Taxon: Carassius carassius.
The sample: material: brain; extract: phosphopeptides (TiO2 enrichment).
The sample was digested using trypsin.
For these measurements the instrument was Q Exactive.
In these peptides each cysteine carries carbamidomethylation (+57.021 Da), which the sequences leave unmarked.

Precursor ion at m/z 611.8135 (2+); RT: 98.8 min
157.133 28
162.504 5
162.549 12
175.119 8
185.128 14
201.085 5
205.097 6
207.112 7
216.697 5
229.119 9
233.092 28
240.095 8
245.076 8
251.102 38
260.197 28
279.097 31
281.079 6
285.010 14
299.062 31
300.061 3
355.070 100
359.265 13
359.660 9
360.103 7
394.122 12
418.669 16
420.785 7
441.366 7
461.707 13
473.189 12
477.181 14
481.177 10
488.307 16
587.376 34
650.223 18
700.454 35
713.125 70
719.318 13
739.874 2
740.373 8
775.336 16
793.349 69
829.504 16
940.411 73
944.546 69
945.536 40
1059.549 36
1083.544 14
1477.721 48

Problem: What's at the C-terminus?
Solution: K, that is, lysine.

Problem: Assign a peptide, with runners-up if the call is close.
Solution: YDDELVEVLK, very strong, 99%

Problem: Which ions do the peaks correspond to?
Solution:
251.102  a2
260.197  y2
279.097  b2
359.265  y3
360.103  DDE internal
394.122  b3
473.189  DDEL internal
488.307  y4
587.376  y5
700.454  y6
829.504  y7
944.546  y8
1059.549  y9